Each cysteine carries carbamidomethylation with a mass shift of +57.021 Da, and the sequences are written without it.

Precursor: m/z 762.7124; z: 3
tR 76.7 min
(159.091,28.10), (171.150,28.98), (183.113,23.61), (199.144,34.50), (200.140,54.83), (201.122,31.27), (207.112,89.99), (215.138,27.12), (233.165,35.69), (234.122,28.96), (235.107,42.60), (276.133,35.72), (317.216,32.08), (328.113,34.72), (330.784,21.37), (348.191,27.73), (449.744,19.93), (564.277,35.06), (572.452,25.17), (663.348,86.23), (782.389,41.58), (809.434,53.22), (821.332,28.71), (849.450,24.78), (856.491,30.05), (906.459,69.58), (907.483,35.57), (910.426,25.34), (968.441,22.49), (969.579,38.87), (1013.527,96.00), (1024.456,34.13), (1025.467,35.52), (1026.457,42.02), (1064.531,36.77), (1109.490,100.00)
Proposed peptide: WTFHPLPDDISAGSVVSCLGK
Confidence in the match: 90%
Chemical formula: C103H156N26O31S | Calculated mass: 2285.1151 Da | Matched intensity: 34% | Bond coverage: 8 of 20 | Source protein: Uncharacterized protein (ASPBRDRAFT_201675, A0A1L9U1N3) | Protein's organism: Aspergillus brasiliensis
What each peak is: imm. W 159.09, y3+ 317.22, internal-PDD 328.11, y5+ 564.28, y6+ 663.35, b6+ 782.39, y8+ 849.45, y9+ 906.46, y11+ 1064.53, b9+ 1109.49

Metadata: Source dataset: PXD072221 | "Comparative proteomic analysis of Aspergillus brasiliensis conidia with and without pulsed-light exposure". Organism(s): Aspergillus brasiliensis CBS 101740. Proteins briefly migrated in SDS-PAGE, excised as a single band, cysteines alkylated, trypsin digested; label-free LC-MS/MS on a Q Exactive HF. Recorded for this sample: strain: CBS 101740; material: conidia; treatment: pulsed light; dose: 1.24 J/cm2. The proteins were cleaved with trypsin. Spectrometer: Q Exactive HF.